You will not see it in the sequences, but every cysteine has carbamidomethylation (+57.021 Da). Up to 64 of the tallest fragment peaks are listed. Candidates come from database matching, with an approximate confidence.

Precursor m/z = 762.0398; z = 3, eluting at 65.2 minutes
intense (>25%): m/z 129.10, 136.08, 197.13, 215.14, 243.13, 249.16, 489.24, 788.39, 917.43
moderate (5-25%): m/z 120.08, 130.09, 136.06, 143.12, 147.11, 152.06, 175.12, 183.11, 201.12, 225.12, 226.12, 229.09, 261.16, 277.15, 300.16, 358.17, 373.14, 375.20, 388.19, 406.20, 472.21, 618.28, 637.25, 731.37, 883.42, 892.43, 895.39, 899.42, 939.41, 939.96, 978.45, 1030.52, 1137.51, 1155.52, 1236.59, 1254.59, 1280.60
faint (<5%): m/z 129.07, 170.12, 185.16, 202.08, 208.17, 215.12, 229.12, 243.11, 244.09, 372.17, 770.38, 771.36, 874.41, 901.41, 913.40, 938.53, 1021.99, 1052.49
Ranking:
#1 ELYLSNNGIEVIEGLENNNK plus a sodium ion in place of a proton (+21.982 Da), site not determined | 90%
Source protein: Protein phosphatase 1 regulatory subunit 7 (Ppp1r7, Q3UM45)
Residues: 257-276
Organism: Mus musculus
Observed mass: 2283.098 Da
Peak identities:
ion	m/z
y1-18	129.10
y1-17	130.09
immonium Y	136.08
y1	147.11
int LS-18	183.11
int LS	201.12
int SN	202.08
a2	215.14
b2-18	225.12
int NN	229.09
b2	243.13
int EN	244.09
int LY-28	249.16
y2	261.16
int LY	277.15
int IEG	300.16
y3-17	358.17
int SNNG	373.14
y3	375.20
b3-18	388.19
b3	406.20
y4-17	472.21
y4	489.24
y5	618.28
y6	731.37
y7-18	770.38
y7-17	771.36
y7	788.39
b8-17	874.41
y16(2+)	883.42
y8-18	899.42
y8	917.43
y17(2+)	939.96
y9	1030.52
b10-18	1137.51
b10	1155.52
b11-18	1236.59
b11	1254.59
y11	1280.60

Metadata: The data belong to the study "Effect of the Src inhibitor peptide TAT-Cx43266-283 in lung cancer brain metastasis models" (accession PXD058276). The origin of the sample is Mus musculus. Sample details: extract: phosphopeptides (titanium dioxide enrichment). Proteolysis was carried out with trypsin. The instrument was Q Exactive.